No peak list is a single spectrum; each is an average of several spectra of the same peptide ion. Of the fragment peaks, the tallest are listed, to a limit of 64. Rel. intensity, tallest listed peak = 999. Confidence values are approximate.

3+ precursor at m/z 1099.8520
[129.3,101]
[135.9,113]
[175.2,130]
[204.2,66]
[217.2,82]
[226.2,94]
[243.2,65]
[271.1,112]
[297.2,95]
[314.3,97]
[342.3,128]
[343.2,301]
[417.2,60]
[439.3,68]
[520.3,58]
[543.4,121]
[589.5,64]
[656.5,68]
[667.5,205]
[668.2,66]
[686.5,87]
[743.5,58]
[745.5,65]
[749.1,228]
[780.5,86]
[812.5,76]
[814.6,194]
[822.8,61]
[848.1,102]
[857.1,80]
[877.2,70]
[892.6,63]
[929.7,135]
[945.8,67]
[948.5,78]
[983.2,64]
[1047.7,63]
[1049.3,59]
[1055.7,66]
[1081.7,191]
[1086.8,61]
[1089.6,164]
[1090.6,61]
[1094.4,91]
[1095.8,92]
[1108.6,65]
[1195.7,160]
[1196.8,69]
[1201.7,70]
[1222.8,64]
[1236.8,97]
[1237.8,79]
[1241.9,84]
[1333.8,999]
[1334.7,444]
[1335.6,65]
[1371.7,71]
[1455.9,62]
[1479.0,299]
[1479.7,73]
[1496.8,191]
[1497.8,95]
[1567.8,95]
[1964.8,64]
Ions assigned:
- y12, 1333.8
- y12 M+1, 1334.7
- y3, 343.2
- y27 2+, 1479.0
- y13 2+, 749.1
- y12 2+, 667.5
- y8, 814.6
- y13, 1496.8
- y10, 1089.6
- b13, 1195.7
- y9, 929.7
- y1, 175.2
- b5, 342.3
- y5, 543.4
- b4, 271.1
- b2, 129.3
- y11, 1236.8
- a5, 314.3
- y13 M+1, 1497.8
- y14, 1567.8
- y20 2+, 1095.8
- b9, 780.5
- b18-H2O 2+, 857.1
- y11 M+1, 1237.8
- y13-NH3, 1479.7
- b13 M+1, 1196.8
- y6, 656.5
- b12, 1108.6
- a4, 243.2
- b20 2+, 983.2
- b15, 1455.9
- y20-H2O 2+, 1086.8
- y7, 743.5
Peptide: AGAAAPNARPC[+57.0215]ASPYSTSAYPFC[+57.0215]DASLSIPAR
Chance of being right: 0.99
Mods: carbamidomethylation on C11 and carbamidomethylation on C23
Backbone bonds with an ion: 19 of 31

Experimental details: The sample derives from Zea mays. Dissociation method: HCD. MS2 resolution: low (0.5 m/z tolerance).